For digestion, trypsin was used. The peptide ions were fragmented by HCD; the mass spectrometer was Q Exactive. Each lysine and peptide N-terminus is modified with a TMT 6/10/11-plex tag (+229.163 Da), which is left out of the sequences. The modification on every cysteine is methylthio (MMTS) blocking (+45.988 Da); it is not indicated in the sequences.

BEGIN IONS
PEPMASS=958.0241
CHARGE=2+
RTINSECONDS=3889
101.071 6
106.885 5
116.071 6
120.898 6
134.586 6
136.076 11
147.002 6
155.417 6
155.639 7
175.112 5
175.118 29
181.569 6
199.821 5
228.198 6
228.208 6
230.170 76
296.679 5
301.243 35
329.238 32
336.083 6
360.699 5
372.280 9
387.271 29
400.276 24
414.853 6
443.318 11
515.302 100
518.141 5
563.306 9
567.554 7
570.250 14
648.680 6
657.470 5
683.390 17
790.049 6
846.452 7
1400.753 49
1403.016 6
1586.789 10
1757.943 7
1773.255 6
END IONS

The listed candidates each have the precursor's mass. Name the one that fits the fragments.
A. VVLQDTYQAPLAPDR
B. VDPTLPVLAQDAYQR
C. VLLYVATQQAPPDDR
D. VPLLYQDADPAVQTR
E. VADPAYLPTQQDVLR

The answer is E. Matched b and y ions stand at 3 for A, 3 for B, 3 for C, 3 for D and 8 for E.

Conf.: probable, 90%
Fragment assignments: 101.071 immonium Q, 136.076 immonium Y, 175.118 y1, 230.170 cleaved tag, 301.243 a1, 329.238 b1, 372.280 a2, 387.271 y3, 400.276 b2, 515.302 b3, 570.250 internal PTQQD, 683.390 b5, 846.452 b6, 1400.753 y12